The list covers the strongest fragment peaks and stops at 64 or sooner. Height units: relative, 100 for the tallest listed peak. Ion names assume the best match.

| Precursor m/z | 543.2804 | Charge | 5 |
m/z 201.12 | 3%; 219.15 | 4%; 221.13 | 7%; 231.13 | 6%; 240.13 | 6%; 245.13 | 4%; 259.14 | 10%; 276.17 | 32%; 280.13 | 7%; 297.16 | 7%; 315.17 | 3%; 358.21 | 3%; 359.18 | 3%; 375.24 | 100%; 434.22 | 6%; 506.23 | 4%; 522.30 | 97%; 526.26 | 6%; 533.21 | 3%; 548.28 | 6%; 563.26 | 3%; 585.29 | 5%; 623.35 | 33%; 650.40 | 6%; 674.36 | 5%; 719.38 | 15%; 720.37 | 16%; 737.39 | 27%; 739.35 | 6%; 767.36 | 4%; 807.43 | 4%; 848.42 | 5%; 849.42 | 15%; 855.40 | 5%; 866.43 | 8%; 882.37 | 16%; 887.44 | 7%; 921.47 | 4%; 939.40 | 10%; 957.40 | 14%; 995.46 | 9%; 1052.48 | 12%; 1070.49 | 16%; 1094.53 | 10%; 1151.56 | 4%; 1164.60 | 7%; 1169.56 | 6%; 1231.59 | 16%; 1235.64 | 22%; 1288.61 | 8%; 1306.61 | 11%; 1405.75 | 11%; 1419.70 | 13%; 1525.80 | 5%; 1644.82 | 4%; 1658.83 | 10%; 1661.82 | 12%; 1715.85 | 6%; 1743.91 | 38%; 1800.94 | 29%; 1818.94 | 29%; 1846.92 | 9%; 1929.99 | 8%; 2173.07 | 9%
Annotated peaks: y(2) 276.17 | y(3) 375.24 | y(4) 522.30 | y(5) 623.35 | y(6) 737.39 | y(7) 866.43 | b(2) 315.17 | b(8) 957.40 | b(9) 1070.49 | b(10) 1169.56 | b(10)++ 585.29 | b(11) 1306.61 | b(12) 1419.70 | y(2)-NH3 259.14 | y(3)-NH3 358.21 | y(6)-H2O 719.38 | y(6)-NH3 720.37 | y(7)-H2O 848.42 | y(7)-NH3 849.42 | y(13)-H2O 1525.80 | b(2)-H2O 297.16 | b(3)-H2O 434.22 | b(4)-H2O 563.26 | b(8)-H2O 939.40 | b(9)-H2O 1052.48 | b(11)-H2O 1288.61 | b(14)-H2O 1644.82 | b(15)-H2O 1715.85 | b(19)-H2O 2173.07 | internal VT 201.12
Possible peptides:
1. (+57.02)-EKHEGGFDLVHIKDALENTFVTR (unlikely, 30%)
2. E(+57.02)KHEGGFDLVHIKDALENTFVTR (unlikely, 20%)
3. EK(+57.02)HEGGFDLVHIKDALENTFVTR (unlikely, 15%)
4. EKH(+57.02)EGGFDLVHIKDALENTFVTR (unlikely, 5%)

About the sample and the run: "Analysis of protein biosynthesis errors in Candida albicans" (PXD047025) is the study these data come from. The specimen is from Candida albicans. Experimental condition: strain: T0; genotype: wild type; material: cells; medium: YPD; time: exponential phase (OD 1.0-1.5). The proteins had been digested by trypsin. Data acquired on Q Exactive.